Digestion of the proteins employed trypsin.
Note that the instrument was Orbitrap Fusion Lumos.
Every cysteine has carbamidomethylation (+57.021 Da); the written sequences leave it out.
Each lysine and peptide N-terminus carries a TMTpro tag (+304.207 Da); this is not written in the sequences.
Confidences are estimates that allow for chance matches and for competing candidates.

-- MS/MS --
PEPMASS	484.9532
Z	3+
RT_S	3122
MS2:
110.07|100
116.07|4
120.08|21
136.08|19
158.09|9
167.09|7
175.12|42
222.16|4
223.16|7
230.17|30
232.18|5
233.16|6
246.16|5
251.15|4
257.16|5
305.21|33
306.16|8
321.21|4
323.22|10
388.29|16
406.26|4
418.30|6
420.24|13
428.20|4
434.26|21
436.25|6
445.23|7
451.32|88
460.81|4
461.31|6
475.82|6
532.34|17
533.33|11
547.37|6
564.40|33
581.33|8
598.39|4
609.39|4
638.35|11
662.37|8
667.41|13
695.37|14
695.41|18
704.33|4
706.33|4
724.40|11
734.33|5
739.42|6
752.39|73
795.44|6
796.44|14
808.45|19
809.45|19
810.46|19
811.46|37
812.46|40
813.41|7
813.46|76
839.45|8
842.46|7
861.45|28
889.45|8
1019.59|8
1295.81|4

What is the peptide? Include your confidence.
EFGGGHIK (99%)

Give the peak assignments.
immonium H 110.07, immonium F 120.08, cleaved tag 305.21, a1 406.26, b1 434.26, b6++ 445.23, y1 451.32, y2 564.40, b2 581.33, b3 638.35, b4 695.37, a5 724.40, b5 752.39, a6 861.45, b6 889.45, y7 1019.59

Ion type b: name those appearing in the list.
b1, b2, b3, b4, b5 and b6.

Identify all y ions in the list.
y1, y2 and y7.